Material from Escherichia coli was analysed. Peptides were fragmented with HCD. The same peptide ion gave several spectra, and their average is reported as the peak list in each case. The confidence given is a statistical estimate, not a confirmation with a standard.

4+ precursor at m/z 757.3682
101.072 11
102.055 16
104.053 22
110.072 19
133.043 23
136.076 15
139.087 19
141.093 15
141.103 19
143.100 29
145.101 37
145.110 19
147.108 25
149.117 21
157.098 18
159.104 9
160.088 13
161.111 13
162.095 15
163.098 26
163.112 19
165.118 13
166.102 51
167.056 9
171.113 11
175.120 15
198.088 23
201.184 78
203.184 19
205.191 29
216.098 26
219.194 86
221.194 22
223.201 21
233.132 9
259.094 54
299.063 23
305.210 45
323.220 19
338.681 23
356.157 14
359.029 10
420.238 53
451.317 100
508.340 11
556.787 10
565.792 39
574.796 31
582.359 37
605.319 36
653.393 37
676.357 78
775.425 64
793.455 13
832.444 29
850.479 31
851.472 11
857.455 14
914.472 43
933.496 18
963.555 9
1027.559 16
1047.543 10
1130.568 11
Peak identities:
- Q immonium, 101.072
- E immonium, 102.055
- M immonium, 104.053
- C(cam) immonium, 133.043
- intact tag, 305.210
- b1, 420.238
- y1, 451.317
- y2, 582.359
- b3, 605.319
- y3, 653.393
- b4, 676.357
- b5, 775.425
- y5-CH4SO, 793.455
- b6, 832.444
- y6-CH4SO, 850.479
- y6-CH4SO iso1, 851.472
- y5, 857.455
- y6, 914.472
- b7, 933.496
- y7-CH4SO, 963.555
- y7, 1027.559
- b8, 1047.543
- b9-H2O, 1130.568
Call: (itraq8)-N(deam)GQAVGTNTIGSSEAC(cam)M(ox)LGGM(ox)AMK(itraq8) (prob. 99%)
Mods: an iTRAQ 8-plex tag on the N-terminus, deamidation on N1, carbamidomethylation on C16, oxidation on M17, oxidation on M21 and an iTRAQ 8-plex tag on K24
Elemental formula: C108[13C]14H208N34[15N]2O44S4
Monoisotopic mass: 3025.4438 Da
Share of listed intensity explained: 43%
Bond coverage: 13 of 23